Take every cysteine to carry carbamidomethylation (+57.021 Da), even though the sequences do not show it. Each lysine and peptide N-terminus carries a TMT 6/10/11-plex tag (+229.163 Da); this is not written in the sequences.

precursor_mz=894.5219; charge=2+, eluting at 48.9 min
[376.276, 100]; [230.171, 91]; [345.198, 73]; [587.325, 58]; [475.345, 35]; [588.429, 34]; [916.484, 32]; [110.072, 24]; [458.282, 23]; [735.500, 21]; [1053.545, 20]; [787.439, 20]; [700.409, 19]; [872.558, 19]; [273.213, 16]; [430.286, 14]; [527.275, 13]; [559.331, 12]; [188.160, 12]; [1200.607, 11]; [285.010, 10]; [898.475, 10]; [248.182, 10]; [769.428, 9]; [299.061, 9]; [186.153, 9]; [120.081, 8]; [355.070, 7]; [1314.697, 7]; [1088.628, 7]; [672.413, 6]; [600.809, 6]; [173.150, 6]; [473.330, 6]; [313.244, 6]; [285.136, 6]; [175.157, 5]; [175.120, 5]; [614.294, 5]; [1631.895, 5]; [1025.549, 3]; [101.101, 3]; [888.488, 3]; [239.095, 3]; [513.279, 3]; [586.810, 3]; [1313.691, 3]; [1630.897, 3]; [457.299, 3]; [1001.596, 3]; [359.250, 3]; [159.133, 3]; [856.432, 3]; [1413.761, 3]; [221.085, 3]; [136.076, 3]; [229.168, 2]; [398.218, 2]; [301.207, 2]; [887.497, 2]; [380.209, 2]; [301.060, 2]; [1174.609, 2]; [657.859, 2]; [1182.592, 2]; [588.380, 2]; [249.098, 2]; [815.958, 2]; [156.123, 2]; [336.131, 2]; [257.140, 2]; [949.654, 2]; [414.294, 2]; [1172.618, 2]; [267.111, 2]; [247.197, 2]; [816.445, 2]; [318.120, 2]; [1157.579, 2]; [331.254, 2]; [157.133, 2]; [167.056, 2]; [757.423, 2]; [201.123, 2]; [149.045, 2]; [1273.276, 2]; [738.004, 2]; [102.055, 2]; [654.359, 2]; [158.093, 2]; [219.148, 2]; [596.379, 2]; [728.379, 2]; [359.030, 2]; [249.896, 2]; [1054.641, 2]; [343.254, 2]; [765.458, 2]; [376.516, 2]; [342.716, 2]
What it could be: {"DIELSEHFLVK": "99%"}
Elemental formula: C77[13C]8H136N16[15N]2O23
Theoretical neutral mass: 1787.0235 Da
Intensity explained: 76%
Bonds covered: 10 of 10
Protein match: Myomesin 2 (Myom2, Q14BI5)
Observed mass: 1787.029 Da
Order not shown by the fragments: none
Identified fragments:
376.276,y(1)
475.345,y(2)
588.429,y(3)
735.500,y(4)
872.558,y(5)
1001.596,y(6)
1088.628,y(7)
345.198,b(1)
458.282,b(2)
587.325,b(3)
700.409,b(4)
787.439,b(5)
916.484,b(6)
1053.545,b(7)
527.275,b(7)²⁺
1200.607,b(8)
600.809,b(8)²⁺
1313.691,b(9)
359.250,y(1)-NH3
769.428,b(5)-H2O
898.475,b(6)-H2O
1182.592,b(8)-H2O
430.286,a(2)
559.331,a(3)
672.413,a(4)
888.488,a(6)
1025.549,a(7)
1172.618,a(8)
201.123,int LS
249.098,int EH-H2O
257.140,int HF-CO
267.111,int EH
285.136,int HF
398.218,int HFL
102.055,imm E
110.072,imm H
120.081,imm F
230.171,tag ion

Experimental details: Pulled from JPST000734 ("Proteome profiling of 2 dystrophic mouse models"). Derived from Mus musculus. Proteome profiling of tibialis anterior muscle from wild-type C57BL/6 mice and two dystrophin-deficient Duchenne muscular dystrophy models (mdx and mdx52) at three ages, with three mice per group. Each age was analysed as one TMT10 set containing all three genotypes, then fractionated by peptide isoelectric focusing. Conditions of this sample: strain: C57BL/6 background; material: tibialis anterior muscle; health: mixed: healthy and Duchenne muscular dystrophy models; time: 80 weeks of age; multiplexed genotypes: wild type, mdx, mdx52 (3 mice each); fraction: IEF fraction 59. Proteolysis was carried out with trypsin. Note that the data were acquired on Q Exactive with HCD fragmentation.